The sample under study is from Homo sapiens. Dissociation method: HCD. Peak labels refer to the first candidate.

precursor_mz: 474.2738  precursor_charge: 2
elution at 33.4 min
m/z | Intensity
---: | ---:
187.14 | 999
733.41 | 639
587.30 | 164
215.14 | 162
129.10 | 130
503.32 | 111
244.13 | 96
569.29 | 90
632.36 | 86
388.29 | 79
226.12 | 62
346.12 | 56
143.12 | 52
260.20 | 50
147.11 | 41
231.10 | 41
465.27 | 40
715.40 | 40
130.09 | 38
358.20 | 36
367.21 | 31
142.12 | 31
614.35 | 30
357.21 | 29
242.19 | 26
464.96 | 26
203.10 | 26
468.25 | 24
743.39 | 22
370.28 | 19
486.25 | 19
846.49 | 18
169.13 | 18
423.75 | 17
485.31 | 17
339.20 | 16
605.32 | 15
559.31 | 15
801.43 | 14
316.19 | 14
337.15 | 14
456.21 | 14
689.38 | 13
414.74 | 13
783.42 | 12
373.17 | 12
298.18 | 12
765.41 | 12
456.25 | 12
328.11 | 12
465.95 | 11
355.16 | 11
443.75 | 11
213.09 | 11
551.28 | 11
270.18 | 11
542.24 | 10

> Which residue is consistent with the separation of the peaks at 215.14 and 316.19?
Spacing 101.05 -> threonine (T), residue mass 101.05.

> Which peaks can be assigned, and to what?
y1 147.11; y2 260.20; y3 388.29; y4 503.32; y5 632.36; y6 733.41; y6^2+ 367.21; y7 846.49; y7^2+ 423.75; b2 215.14; b3 316.19; b7 801.43; y1-18 129.10; y1-17 130.09; y2-18 242.19; y3-18 370.28; y4-18 485.31; y5-18 614.35; y6-18 715.40; y6-18^2+ 358.20; y7-18^2+ 414.74; b3-18 298.18; b5-18 542.24; b7-18 783.42; a2 187.14; precursor-18^2+ 465.27; internal-TE-28 203.10; internal-TE-18 213.09; internal-TE 231.10; internal-DK 244.13; internal-TED-18 328.11; internal-TED 346.12; internal-EDK-18 355.16; internal-DKL 357.21; internal-EDK 373.17

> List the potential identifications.
TLTEDKLK, probability 99%

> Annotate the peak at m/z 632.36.
m/z 632.36 corresponds to y5, i.e. the last 5 residues (EDKLK), charge 1+.

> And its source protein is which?
POC1 centriolar protein homolog A (POC1A, Q8NBT0), residues 385 to 392; it is shared, with other genes numbering 1.

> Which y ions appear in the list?
y1, y2, y3, y4, y5, y6 and y7.